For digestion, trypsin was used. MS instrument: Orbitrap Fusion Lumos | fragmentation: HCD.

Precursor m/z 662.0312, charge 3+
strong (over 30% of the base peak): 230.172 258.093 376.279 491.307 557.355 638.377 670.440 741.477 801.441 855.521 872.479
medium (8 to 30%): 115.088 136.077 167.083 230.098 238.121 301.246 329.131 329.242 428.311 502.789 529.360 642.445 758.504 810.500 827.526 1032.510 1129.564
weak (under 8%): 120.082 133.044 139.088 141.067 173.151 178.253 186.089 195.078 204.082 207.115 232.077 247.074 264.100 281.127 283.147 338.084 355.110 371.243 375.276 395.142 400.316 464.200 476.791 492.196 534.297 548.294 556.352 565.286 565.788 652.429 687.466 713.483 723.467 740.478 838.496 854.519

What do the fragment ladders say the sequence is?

Precursor m/z = 662.0312, charge = 3+, neutral mass = 1983.072 Da.

y ladder from the C-terminus, baseline water + proton = 19.018:
y1 376.279: +357.261 = K(+229.16)
y2 491.307: +115.028 = D
y3 638.377: +147.070 = F
y4 801.441: +163.064 = Y
y5 872.479: +71.038 = A
y6 1032.510: +160.031 = C(+57.02)
y7 1129.564: +97.054 = P
Going from the last y ion to the whole peptide (MH+): 854.52 = a stretch of undetermined residues

Take a proton (1.007) as the start and read the b series from the N-terminus:
b1 329.242: +328.235 = V with the terminal +229.16
b2 428.311: +99.069 = V
b3 557.355: +129.044 = E
b4 670.440: +113.085 = L/I
b5 741.477: +71.037 = A
b6 855.521: +114.044 = N

Peptide match [+229.1629]-VVELANPC[+57.0215]AYFDK[+229.1629]; calc. mass 1983.054 Da. The ladders do not distinguish L from I.

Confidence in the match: confident, 99%
Annotation:
mz,ion
376.28,y1
491.31,y2
638.38,y3
801.44,y4
872.48,y5
1032.51,y6
1129.56,y7
565.29,y7++
329.24,b1
428.31,b2
557.36,b3
670.44,b4
741.48,b5
855.52,b6
652.43,b4-H2O
723.47,b5-H2O
838.50,b6-NH3
301.25,a1
400.32,a2
529.36,a3
642.45,a4
713.48,a5
827.53,a6
186.09,internal-AN
204.08,internal-C[+57.0215]A-CO
230.10,internal-PC[+57.0215]-CO
232.08,internal-C[+57.0215]A
258.09,internal-PC[+57.0215]
329.13,internal-PC[+57.0215]A
395.14,internal-C[+57.0215]AY
492.20,internal-PC[+57.0215]AY
120.08,imm. F
133.04,imm. C(cam)
136.08,imm. Y
230.17,intact tag
565.79,y7++ iso1